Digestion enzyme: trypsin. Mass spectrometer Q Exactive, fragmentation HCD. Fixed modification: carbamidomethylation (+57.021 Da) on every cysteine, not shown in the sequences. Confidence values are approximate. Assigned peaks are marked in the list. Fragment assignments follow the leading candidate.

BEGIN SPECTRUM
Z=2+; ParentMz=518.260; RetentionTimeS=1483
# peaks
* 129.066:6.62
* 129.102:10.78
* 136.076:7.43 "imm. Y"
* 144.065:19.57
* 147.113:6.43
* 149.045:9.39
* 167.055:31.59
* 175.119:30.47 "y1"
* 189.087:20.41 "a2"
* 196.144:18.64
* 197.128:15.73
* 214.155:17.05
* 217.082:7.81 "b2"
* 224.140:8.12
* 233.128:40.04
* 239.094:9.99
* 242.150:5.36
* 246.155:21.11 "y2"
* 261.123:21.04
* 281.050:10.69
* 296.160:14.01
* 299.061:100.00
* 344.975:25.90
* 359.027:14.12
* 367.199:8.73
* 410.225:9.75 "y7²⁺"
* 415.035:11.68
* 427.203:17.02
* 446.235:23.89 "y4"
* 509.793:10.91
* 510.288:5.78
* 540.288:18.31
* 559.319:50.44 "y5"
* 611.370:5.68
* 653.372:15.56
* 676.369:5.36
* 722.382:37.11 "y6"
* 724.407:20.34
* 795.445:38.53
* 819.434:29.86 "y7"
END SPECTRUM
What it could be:
* DTPYLAEAR	secure, 99%
Mods: none
Molecular formula: C45H70N12O16
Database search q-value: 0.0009
Precursor neutral mass: 1034.505 Da